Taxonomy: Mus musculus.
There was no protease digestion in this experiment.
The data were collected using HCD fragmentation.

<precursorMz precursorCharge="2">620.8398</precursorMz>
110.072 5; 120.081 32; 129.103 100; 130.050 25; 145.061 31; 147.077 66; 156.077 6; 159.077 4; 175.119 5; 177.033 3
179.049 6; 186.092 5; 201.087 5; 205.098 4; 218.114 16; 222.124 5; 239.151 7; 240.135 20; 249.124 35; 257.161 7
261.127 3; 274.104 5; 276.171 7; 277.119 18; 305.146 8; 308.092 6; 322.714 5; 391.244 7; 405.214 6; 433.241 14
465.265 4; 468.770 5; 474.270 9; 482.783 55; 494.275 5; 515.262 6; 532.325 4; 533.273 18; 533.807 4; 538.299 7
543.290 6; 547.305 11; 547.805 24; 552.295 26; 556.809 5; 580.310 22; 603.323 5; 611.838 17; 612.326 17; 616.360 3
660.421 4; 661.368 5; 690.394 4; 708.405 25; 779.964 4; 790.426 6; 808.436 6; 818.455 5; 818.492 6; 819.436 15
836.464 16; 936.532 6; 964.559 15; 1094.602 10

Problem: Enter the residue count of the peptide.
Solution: A total of 10 residues.

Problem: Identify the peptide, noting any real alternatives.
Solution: FEKQKFKSAQ
Probability: 99%

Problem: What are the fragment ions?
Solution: y1 +Q = 147.077; y2 +A = 218.114; y3 +S = 305.146; y4 +K = 433.241; y5 +F = 580.310; y6 +K = 708.405; y7 +Q = 836.464; y8 +K = 964.559; y8++ = 482.783; y9++ +E = 547.305; b2 +FE = 277.119; b3 +K = 405.214; b4 +Q = 533.273; b5 +K = 661.368; b6 +F = 808.436; b7 +K = 936.532; b7++ = 468.770; b9 +SA = 1094.602; b9++ = 547.805; y1-NH3 = 130.050; y2-NH3 = 201.087; y6-H2O = 690.394; y7-H2O = 818.455; y7-NH3 = 819.436; y8-NH3++ = 474.270; y9-H2O++ = 538.299; b4-H2O = 515.262; b6-H2O = 790.426; a2 = 249.124; parent-H2O++ = 611.838; parent-NH3++ = 612.326; int(SA) = 159.077; int(KQ) = 257.161; int(KF) = 276.171; int(KQKF) = 532.325; imm(F) = 120.081

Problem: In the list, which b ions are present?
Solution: b2, b3, b4, b5, b6, b7 and b9.

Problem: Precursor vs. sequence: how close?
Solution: Using the theoretical m/z of 620.8379, one obtains an error of +3.1 ppm.